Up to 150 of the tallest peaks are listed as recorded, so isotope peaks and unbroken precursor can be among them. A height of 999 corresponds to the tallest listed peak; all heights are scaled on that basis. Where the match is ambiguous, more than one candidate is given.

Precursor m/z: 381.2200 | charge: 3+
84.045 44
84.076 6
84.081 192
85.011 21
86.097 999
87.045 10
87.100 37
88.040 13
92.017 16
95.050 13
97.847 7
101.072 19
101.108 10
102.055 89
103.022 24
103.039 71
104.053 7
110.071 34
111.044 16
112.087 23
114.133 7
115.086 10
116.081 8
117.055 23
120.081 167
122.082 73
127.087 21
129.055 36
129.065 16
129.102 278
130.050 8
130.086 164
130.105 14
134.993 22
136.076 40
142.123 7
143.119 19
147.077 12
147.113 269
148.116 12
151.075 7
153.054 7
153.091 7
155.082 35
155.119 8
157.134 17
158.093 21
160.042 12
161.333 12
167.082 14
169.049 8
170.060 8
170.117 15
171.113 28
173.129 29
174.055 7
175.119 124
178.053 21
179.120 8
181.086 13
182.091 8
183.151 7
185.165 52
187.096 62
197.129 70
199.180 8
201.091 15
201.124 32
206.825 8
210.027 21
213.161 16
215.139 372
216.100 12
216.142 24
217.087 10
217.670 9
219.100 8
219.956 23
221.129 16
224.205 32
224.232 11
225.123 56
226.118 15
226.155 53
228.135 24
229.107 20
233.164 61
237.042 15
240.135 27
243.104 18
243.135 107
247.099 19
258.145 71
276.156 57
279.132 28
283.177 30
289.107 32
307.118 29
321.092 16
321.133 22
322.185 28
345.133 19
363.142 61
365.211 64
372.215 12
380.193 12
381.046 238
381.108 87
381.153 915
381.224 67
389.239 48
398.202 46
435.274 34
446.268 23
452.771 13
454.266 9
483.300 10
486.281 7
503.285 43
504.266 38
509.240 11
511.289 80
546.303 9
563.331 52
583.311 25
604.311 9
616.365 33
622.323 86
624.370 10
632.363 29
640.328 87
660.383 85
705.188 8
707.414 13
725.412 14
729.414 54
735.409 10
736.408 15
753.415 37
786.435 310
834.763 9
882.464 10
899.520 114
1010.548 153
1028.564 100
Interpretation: IELGPKDIEK - 0.99
PTMs: none
Theoretical neutral mass: 1140.6390 Da
Intensity explained: 51%
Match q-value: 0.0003
Source protein: Putative proline--tRNA ligase YHR020W (YHR020W, P38708)
Organism: Saccharomyces cerevisiae
Residues the ladder does not order: none
Ions assigned:
mz,ion
84.05,imm(E-H2O)
84.08,imm(K-NH3)
86.10,imm(L/I)
87.10,imm(L/I) isotope
88.04,imm(D)
101.11,imm(K)
102.06,imm(E)
127.09,int. GP-CO
129.10,y(1)-H2O
130.09,y(1)-NH3
130.11,y(1)-H2O isotope
143.12,int. LG-CO
147.11,y(1)
148.12,y(1) isotope
155.08,int. GP
171.11,int. LG
215.14,a(2)
216.14,a(2) isotope
225.12,b(2)-H2O
226.16,int. PK
243.14,b(2)
258.15,y(2)-H2O
276.16,y(2)
283.18,int. GPK
365.21,y(6)^2+
372.22,y(3)-NH3
389.24,y(3)
398.20,int. GPKD
454.27,int. PKDI
504.27,y(4)
583.31,int. PKDIE
632.36,y(5)
729.41,y(6)
735.41,b(7)-H2O
753.42,b(7)
786.44,y(7)
899.52,y(8)
1010.55,y(9)-H2O
1028.56,y(9)

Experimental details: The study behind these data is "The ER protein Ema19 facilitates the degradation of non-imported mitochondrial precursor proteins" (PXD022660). Species listed for the study: Chlamydomonas reinhardtii and Saccharomyces cerevisiae. Sample conditions: material: cell lysate; medium: full medium with 2% glucose; extract: GFP-Trap co-immunoprecipitation, on-bead tryptic digest. Proteins were subjected to digestion with trypsin. Instrument | Q Exactive HF. The peak lists were processed by MaxQuant, which moves fragments of known charge to their 1+ m/z.